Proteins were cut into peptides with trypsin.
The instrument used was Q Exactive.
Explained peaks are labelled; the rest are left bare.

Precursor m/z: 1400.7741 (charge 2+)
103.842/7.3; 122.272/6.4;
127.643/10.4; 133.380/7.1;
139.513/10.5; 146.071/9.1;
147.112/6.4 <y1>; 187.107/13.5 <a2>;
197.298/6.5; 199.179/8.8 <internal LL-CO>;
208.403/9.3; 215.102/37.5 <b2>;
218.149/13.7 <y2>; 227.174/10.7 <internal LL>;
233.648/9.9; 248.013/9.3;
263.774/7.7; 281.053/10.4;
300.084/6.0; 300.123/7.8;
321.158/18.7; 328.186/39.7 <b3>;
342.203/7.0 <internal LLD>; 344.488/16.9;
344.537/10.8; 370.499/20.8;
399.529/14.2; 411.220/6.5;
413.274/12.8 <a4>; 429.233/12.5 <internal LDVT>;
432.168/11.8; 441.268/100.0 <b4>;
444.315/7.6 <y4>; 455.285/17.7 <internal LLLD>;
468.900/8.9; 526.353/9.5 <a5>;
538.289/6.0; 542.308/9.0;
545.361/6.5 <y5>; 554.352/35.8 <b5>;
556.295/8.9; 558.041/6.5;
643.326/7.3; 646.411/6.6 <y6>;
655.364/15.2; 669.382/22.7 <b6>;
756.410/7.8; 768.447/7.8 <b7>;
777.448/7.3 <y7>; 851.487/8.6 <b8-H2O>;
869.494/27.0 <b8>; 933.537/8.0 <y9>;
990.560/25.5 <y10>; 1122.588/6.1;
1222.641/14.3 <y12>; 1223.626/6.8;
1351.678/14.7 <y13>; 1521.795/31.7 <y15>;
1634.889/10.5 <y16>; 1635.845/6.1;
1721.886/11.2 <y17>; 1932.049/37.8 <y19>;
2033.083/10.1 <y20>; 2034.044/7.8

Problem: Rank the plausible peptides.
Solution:
  DVLLLDVTPLSLGIETMGGVMTTLIAK [0.99]

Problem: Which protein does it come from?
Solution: Chaperone protein DnaK (dnaK, P0A6Z0, Escherichia coli), residues 388 to 414.

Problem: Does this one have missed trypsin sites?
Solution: None present.